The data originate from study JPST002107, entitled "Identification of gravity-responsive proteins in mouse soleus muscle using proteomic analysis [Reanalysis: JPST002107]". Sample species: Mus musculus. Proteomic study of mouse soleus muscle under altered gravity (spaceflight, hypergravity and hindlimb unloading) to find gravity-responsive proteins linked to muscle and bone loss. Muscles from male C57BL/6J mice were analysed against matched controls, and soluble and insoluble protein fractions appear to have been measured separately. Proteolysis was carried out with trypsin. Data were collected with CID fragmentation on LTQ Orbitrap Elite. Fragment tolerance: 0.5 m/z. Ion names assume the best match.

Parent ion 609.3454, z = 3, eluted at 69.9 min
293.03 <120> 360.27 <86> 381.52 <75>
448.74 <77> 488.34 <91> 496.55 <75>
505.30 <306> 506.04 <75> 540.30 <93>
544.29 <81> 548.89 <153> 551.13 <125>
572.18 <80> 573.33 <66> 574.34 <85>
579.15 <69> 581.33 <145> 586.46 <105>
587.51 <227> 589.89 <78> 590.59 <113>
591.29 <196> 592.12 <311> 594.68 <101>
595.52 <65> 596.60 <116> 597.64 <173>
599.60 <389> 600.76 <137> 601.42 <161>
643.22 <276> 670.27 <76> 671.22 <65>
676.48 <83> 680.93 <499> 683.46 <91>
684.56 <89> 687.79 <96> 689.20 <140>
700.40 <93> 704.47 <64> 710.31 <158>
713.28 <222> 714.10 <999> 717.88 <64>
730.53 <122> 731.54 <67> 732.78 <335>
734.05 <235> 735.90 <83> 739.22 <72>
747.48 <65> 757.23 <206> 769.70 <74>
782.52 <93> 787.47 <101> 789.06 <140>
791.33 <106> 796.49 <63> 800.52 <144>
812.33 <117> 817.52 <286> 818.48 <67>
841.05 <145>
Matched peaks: y3 at 360.27, b8²⁺ at 448.74, y4 at 488.34, b9²⁺ at 505.30, b10²⁺ at 548.89, y5 at 601.42, b6 at 683.46, y6 at 730.53, y6+i at 731.54, b13²⁺ at 734.05, y14²⁺ at 747.48, b7 at 782.52, b14²⁺ at 791.33, y7-NH3 at 800.52, y7 at 817.52, y7+i at 818.48
Best hit: (+57.02)-KFPGPVVNLSEIQNVK (confidence 40%) or K(+57.02)FPGPVVNLSEIQNVK (confidence 30%)
These differ only in where the modification sits.